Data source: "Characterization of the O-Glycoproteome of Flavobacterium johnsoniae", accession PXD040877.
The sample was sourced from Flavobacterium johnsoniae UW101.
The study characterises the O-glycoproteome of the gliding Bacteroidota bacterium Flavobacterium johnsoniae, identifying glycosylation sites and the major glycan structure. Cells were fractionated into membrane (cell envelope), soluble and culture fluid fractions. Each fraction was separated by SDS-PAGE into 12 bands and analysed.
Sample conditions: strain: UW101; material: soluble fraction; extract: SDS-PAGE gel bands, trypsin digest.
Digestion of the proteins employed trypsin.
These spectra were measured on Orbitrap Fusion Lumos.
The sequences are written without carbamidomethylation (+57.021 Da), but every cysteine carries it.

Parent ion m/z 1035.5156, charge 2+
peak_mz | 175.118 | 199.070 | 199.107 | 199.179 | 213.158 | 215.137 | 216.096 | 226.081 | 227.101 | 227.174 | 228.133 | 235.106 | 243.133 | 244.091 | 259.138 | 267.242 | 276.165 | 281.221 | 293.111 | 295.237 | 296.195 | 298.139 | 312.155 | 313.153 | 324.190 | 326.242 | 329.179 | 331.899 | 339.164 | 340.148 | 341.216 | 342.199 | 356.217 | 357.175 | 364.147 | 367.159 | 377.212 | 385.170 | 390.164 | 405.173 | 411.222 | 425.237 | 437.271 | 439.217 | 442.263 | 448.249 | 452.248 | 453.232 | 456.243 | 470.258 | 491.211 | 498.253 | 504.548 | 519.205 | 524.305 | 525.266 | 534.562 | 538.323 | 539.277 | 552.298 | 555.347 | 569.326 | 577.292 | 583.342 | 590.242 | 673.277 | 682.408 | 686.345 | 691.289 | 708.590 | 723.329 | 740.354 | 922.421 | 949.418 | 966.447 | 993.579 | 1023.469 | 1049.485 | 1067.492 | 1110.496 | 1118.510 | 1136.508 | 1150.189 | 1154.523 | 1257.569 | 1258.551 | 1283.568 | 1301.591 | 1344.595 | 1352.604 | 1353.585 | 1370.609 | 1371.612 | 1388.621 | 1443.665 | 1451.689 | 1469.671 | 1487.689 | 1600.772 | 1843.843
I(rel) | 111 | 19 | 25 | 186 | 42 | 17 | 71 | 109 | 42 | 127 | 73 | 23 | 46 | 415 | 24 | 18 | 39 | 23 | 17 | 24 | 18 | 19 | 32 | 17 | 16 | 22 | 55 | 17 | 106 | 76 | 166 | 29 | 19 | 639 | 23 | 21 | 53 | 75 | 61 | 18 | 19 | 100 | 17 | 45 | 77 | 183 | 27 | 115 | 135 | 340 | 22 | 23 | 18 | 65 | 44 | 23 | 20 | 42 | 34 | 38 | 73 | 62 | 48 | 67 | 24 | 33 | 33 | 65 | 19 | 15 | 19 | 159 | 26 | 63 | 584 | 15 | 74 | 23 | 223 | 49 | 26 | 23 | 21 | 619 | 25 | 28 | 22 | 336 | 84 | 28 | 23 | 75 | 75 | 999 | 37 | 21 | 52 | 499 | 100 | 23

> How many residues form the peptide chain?
The peptide is 18 residues long.

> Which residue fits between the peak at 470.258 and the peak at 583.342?
The gap amounts to 113.084; the matching residue is leucine or isoleucine (L/I) at residue mass 113.084.

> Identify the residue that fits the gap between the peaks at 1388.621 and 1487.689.
Spacing 99.068 -> valine (V), residue mass 99.068.

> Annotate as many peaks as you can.
y12 = 1388.621, int(INE) = 357.175, y10 = 1154.523, y8 = 966.447, y13 = 1487.689, int(NE) = 244.091, b4 = 470.258, y11 = 1301.591, y9 = 1067.492, a2 = 199.179, y4 = 448.249, b3 = 341.216, y6 = 740.354, int(NELV) = 456.243, b2 = 227.174, b4-NH3 = 453.232, y1 = 175.118, int(NE-H2O) = 226.081, int(INE-H2O) = 339.164, y14 = 1600.772, a4 = 442.263, y12-H2O isotope = 1371.612, y12-H2O = 1370.609, int(IN) = 228.133, a5 = 555.347, int(NE-CO) = 216.096, b5 = 583.342, int(PEYE) = 519.205, y8-NH3 = 949.418, int(PEY) = 390.164, y3 = 377.212, y13-H2O = 1469.671, y5 = 577.292, int(EL) = 243.133, int(LV) = 213.158, int(PE) = 227.101, y2 = 276.165, b6 = 682.408, int(ELV) = 342.199, b4-H2O = 452.248, int(TP) = 199.107, y2-NH3 = 259.138, int(PEYEA) = 590.242, y16 = 1843.843, int(SF) = 235.106, y10-H2O = 1136.508, y9-H2O = 1049.485, int(YEA) = 364.147, int(TPEY) = 491.211, y6-NH3 = 723.329, int(PEYEAT) = 691.289, int(EY) = 293.111, int(EL-CO) = 215.137, b3-NH3 = 324.190

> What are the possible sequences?
LINELVSFSTPEYEATTR, 0.99

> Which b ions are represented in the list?
b2, b3, b4, b5 and b6.

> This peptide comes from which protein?
Aminopeptidase N (Fjoh_2928, A5FFR3), residues 595 to 612.